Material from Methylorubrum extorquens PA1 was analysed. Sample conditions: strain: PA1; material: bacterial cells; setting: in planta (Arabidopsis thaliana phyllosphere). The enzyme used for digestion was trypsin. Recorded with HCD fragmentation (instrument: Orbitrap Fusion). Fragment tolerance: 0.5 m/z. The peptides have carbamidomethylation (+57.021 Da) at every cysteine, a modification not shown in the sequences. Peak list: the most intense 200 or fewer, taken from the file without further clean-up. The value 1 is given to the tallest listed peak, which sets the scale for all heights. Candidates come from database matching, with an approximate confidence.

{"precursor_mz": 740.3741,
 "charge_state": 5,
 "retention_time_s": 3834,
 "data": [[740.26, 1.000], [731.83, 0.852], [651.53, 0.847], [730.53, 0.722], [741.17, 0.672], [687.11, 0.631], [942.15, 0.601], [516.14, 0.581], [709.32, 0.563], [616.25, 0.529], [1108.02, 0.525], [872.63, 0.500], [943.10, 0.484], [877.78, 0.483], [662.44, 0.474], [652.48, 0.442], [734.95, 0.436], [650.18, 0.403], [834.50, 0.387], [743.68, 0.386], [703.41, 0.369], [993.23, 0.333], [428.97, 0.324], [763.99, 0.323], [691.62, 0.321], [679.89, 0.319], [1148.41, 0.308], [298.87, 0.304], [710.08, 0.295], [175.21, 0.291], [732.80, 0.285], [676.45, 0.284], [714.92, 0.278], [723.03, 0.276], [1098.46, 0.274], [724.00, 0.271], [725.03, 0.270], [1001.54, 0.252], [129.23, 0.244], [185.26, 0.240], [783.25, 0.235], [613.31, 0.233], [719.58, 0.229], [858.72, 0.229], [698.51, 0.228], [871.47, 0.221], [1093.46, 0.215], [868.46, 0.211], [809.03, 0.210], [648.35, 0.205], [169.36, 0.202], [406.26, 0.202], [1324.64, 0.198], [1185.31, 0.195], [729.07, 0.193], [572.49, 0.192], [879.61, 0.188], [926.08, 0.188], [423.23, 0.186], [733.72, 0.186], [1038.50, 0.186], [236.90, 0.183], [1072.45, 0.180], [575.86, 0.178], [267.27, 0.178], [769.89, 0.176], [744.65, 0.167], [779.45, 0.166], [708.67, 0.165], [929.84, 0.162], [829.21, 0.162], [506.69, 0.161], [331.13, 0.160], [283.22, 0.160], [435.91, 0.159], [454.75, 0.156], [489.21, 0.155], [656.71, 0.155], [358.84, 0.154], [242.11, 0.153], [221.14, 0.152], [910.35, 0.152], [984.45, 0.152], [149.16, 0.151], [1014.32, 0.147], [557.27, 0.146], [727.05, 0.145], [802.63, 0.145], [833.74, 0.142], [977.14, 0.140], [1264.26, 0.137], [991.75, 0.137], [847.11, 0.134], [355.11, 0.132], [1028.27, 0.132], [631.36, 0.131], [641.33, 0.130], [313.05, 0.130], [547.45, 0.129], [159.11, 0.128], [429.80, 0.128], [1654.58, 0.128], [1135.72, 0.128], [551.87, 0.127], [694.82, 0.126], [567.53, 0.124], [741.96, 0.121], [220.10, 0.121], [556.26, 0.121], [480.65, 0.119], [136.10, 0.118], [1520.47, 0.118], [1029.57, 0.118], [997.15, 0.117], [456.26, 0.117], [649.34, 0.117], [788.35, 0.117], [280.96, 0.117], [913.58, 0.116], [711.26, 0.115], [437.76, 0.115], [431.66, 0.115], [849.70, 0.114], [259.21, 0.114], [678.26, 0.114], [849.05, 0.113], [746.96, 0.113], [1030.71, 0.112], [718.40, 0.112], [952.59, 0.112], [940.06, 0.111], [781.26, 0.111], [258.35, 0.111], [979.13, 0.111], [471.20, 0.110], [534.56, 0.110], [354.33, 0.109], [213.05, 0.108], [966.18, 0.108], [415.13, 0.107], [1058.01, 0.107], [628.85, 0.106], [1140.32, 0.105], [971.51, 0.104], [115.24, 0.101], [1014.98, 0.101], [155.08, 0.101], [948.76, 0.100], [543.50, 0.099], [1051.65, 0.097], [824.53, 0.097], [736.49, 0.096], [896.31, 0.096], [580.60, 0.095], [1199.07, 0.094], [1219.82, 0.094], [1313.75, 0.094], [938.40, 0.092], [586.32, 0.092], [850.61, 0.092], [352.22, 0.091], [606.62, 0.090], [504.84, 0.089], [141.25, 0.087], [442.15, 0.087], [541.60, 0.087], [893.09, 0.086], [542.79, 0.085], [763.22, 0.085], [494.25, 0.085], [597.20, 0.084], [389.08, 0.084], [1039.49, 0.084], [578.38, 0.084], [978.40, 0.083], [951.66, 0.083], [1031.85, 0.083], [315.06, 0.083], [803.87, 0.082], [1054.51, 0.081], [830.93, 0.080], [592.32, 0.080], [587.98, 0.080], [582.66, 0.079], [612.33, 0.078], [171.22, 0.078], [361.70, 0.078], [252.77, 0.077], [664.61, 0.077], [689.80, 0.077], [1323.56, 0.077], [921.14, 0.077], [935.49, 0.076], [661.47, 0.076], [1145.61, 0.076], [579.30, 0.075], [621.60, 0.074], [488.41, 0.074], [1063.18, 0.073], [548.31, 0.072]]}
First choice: LVWDREAVRPEEGESETASALAASLGDKPVQGSSR (0.99)
Modified residues: none; Chemical formula: C156H253N47O57; Monoisotopic mass: 3696.8343 Da; Precursor error: -0.1 ppm; Bonds covered: 13 of 34; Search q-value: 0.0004; Measured neutral mass: 3696.834 Da; Order not shown by the fragments: L1-V2, W3-A7, V8-E11, E12-S15, T17-A18, A23-K28, P29-Q31, G32-S34
Annotation: [(159.11, "W immonium"), (175.21, "y1"), (213.05, "b2"), (406.26, "y4"), (435.91, "b7 2+"), (651.53, "y13 2+"), (676.45, "b11 2+"), (687.11, "y14 2+"), (714.92, "b19 3+"), (730.53, "y7"), (743.68, "y15 2+"), (877.78, "b15 2+"), (942.15, "b16 2+"), (1028.27, "b18 2+"), (1199.07, "b22 2+")]